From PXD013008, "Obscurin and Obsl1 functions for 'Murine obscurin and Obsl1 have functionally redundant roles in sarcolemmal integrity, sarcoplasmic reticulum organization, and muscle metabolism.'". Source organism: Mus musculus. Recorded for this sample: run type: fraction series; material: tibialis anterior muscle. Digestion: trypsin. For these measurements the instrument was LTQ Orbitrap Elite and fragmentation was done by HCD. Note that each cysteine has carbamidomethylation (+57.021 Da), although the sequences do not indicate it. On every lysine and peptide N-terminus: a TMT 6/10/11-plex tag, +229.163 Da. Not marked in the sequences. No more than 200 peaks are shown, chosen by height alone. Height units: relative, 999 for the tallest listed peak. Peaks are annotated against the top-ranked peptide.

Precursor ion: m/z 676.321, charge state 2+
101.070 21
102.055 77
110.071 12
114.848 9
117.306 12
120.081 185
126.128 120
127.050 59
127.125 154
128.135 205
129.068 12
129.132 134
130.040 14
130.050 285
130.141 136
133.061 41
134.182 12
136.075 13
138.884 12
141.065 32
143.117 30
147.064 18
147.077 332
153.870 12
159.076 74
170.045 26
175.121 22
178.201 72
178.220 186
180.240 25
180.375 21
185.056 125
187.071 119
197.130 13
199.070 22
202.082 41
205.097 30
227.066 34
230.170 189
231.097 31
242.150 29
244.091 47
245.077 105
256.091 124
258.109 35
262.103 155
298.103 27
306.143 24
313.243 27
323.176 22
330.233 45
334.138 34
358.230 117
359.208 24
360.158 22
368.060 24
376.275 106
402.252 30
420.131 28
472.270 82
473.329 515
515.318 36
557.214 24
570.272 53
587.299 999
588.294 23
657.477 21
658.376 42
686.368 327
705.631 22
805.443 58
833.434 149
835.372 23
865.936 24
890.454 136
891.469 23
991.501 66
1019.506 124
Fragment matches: 101.070 -> imm Q, 102.055 -> imm E, 120.081 -> imm F, 126.128 -> reporter ion, 127.125 -> reporter ion, 128.135 -> reporter ion, 129.068 -> y1-H2O, 129.132 -> reporter ion, 130.141 -> reporter ion, 147.077 -> y1, 159.076 -> GE-CO internal, 187.071 -> GE internal, 205.097 -> FG internal, 230.170 -> tag ion, 244.091 -> y2-H2O, 245.077 -> y2-NH3, 258.109 -> GEA internal, 262.103 -> y2, 330.233 -> a1, 334.138 -> FGE internal, 358.230 -> b1, 472.270 -> b2, 570.272 -> b3-NH3, 587.299 -> b3, 658.376 -> a4, 686.368 -> b4, 805.443 -> a5, 833.434 -> b5, 890.454 -> b6, 991.501 -> a7, 1019.506 -> b7
Proposed sequence: QNDVFGEADQ
Confidence: firm, 99%
Modified residues: only the fixed ones | Chemical formula: C54[13C]4H87N14[15N]O22 | Calculated mass: 1350.6255 Da | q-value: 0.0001 | Source protein: Rab GDP dissociation inhibitor alpha (Gdi1, P50396) | Position in protein: 438-447 | Protein's organism: Mus musculus | Precursor neutral mass: 1350.627 Da | Residues whose order the peaks leave open: none